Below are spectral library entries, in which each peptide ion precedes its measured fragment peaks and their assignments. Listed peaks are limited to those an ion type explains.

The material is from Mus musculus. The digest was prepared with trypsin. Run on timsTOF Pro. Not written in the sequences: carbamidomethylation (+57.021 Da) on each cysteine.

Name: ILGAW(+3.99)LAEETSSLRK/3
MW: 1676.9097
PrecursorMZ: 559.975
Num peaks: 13
432.222 16 LGAW(+3.99) internal
545.316 19 b(5)
590.367 51 y(5)
691.408 27 y(6)
774.392 16 y(14)-NH3(2+)
782.914 17 y(14)(2+)
820.447 40 y(7)
949.503 26 y(8)
1020.533 48 y(9)
1133.614 17 y(10)
1323.710 35 y(11)
1433.736 100 y(13)-H2O
1451.747 81 y(13)
Match confidence: probable